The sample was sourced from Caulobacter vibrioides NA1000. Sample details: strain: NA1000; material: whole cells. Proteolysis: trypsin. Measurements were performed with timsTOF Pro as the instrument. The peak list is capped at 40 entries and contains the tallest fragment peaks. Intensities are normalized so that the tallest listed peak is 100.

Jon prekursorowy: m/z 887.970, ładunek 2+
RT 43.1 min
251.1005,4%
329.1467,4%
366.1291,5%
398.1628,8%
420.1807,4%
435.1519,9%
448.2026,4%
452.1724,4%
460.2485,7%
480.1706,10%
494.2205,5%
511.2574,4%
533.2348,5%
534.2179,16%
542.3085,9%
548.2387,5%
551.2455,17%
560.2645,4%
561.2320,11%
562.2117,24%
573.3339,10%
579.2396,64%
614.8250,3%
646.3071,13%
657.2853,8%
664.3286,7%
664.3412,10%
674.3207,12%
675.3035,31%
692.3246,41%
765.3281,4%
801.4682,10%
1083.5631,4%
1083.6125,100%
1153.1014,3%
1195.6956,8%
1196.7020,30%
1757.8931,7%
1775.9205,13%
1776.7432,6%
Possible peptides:
- SYDNVLPSVNIIVDAR (90%)
Mods: none
Elemental formula: C78H127N21O26
Calculated mass: 1773.9261 Da
Share of listed intensity explained: 71%
Cleavages seen: 7 of 15
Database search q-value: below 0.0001
Protein match: N-acetyl-glucosamine/N-acetyl-chitin oligosaccharide outer membrane transporter nagA (nagA, A0A0H3C6W8)
Position in protein: 628-643
Protein's organism: Caulobacter vibrioides
Order taken from the database: S1-Y2, P7-I11, V13-R16
Fragment ions: 460.2485 y4, 573.3339 y5, 1083.6125 y10, 542.3085 y10++, 1196.7020 y11, 251.1005 b2, 366.1291 b3, 480.1706 b4, 579.2396 b5, 692.3246 b6, 561.2320 b5-H2O, 562.2117 b5-NH3, 674.3207 b6-H2O, 675.3035 b6-NH3, 551.2455 a5, 664.3286 a6, 329.1467 int DNV